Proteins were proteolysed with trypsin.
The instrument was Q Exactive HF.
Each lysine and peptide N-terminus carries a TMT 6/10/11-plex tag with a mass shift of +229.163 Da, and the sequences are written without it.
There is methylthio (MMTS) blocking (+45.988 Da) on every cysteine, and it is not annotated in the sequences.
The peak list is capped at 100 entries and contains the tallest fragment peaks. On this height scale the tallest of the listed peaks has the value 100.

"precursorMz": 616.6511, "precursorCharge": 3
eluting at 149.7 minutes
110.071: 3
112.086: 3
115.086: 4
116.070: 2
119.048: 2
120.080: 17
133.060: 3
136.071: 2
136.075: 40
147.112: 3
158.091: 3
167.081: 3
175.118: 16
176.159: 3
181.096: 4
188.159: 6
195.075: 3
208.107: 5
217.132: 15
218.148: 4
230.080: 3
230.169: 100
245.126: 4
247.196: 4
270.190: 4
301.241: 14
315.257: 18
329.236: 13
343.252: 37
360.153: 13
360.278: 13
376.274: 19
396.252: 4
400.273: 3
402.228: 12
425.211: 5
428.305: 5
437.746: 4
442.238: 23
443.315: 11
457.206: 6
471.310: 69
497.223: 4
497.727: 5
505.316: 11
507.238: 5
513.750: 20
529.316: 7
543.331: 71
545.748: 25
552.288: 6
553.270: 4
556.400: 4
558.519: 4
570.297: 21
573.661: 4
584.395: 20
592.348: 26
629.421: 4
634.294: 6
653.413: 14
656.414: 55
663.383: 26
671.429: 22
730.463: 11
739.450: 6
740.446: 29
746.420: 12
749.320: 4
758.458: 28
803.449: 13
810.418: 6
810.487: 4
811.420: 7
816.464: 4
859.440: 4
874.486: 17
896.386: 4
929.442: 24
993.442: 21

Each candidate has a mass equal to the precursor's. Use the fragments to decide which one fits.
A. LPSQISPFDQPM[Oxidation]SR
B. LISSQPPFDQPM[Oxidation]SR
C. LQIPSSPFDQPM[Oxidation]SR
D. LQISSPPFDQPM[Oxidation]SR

Answer: D
Looking at matched b and y ions, we get 7 for A, 9 for B, 9 for C and 12 for D.

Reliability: confident
Fragment assignments: {"whole tag": 230.169, "b_2": 471.310, "b_1": 343.252, "b_5-H2O": 740.446, "b_5": 758.458, "y_9++": 545.748, "y_8-CH4SO": 929.442, "y_4-CH4SO": 442.238, "b_4": 671.429, "y_8": 993.442, "y_5-CH4SO": 570.297, "y_9-CH4SO++": 513.750, "b_3": 584.395, "a_1": 315.257, "imm F": 120.080, "y_1": 175.118, "b_4-H2O": 653.413, "int. PFD": 360.153, "a_2": 443.315, "a_5": 730.463, "int. PPFD": 457.206, "y_5": 634.294, "y_6": 749.320, "a_3": 556.400, "y_7": 896.386, "y_8++": 497.223, "y_2-NH3": 245.126, "y_1-NH3": 158.091, "imm R-NH3": 112.086}
Likely also present: VVDLM[Oxidation]AYM[Oxidation]ASKE [z=3] - b_2 428.305, y_2 505.316, b_3 543.331, y_3 592.348, b_4 656.414, y_4 663.383, b_5 803.449, y_5 810.418, b_6 874.486